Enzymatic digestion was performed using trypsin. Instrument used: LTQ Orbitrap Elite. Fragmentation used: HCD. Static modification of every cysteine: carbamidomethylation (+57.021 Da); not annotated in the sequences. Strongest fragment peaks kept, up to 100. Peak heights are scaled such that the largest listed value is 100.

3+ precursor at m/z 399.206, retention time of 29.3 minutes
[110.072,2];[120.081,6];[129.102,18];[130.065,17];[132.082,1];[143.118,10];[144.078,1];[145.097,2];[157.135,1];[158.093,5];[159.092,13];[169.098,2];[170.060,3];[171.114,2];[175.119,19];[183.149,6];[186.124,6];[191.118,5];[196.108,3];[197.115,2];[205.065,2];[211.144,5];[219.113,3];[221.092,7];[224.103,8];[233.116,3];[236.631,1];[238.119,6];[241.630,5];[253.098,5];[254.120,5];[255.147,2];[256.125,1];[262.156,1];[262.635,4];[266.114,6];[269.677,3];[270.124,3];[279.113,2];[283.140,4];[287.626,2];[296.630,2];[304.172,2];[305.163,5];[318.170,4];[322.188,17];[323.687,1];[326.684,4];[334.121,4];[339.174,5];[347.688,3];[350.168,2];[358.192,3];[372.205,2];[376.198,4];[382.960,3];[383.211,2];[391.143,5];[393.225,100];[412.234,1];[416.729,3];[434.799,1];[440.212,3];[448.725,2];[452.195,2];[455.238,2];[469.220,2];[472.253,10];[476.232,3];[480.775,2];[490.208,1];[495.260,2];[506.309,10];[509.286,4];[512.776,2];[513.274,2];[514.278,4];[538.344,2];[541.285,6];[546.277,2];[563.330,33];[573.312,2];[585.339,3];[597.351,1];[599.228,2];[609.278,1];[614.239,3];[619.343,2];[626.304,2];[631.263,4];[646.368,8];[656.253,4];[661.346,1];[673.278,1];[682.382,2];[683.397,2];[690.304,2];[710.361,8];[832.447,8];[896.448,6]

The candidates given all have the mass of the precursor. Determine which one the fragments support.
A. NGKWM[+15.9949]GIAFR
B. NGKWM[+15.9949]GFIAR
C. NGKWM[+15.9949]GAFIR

NGKWM[+15.9949]GIAFR, option A. Matched ions (b and y): 12 for A, 9 for B and 9 for C.

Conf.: confident
Peak labels: 120.081 is immonium F | 143.118 is internal GI-CO | 144.078 is a2 | 158.093 is y1-NH3 | 159.092 is immonium W | 171.114 is internal GI | 175.119 is y1 | 186.124 is internal GK | 191.118 is internal AF-CO | 197.115 is y3^2+ | 205.065 is internal M[+15.9949]G | 219.113 is internal AF | 283.140 is b3-NH3 | 305.163 is y2-NH3 | 322.188 is y2 | 334.121 is internal WM[+15.9949] | 372.205 is internal GKW | 376.198 is y3-NH3 | 391.143 is internal WM[+15.9949]G | 393.225 is y3 | 416.729 is y7-CH4SO^2+ | 440.212 is y7-NH3^2+ | 448.725 is y7^2+ | 469.220 is b4-NH3 | 480.775 is y8-CH4SO^2+ | 506.309 is y4 | 509.286 is y9-CH4SO^2+ | 512.776 is y8^2+ | 513.274 is y8^2+ iso1 | 541.285 is y9^2+ | 563.330 is y5 | 626.304 is b6-CH4SO | 646.368 is y6-CH4SO | 673.278 is b6-NH3 | 690.304 is b6 | 710.361 is y6 | 832.447 is y7-CH4SO | 896.448 is y7